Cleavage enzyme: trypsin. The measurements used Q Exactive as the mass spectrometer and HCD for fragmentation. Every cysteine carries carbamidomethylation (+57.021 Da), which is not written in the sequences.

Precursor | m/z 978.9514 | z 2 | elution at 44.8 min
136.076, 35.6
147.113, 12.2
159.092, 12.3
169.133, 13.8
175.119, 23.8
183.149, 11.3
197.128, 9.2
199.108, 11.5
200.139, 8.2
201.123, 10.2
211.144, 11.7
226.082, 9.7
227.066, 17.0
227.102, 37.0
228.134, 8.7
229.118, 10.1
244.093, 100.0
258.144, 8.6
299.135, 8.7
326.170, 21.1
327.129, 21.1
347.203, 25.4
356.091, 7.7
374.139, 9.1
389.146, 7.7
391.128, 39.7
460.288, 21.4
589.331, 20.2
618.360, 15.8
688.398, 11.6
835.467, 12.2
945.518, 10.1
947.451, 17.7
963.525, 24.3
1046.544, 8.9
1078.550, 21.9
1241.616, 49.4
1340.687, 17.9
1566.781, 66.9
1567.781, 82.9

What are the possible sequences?
* DQM[Oxidation]PEVYDQFVEIATR, 0.99

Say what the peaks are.
175.119: y1 +R
347.203: y3 +AT
460.288: y4 +I
589.331: y5 +E
688.398: y6 +V
835.467: y7 +F
963.525: y8 +Q
1078.550: y9 +D
1241.616: y10 +Y
1340.687: y11 +V
1566.781: y13 +PE
244.093: b2 +DQ
391.128: b3 +M[Oxidation]
945.518: y8-H2O
226.082: b2-H2O
227.066: b2-NH3
327.129: b3-CH4SO
199.108: internal PE-CO
201.123: internal EV-CO
227.102: internal PE
229.118: internal EV
326.170: internal PEV
374.139: internal M[Oxidation]PE
136.076: immonium Y
1567.781: y13 isotope

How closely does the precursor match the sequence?
Using the theoretical m/z of 978.9540, one obtains an error of -2.7 ppm.

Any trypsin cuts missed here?
No.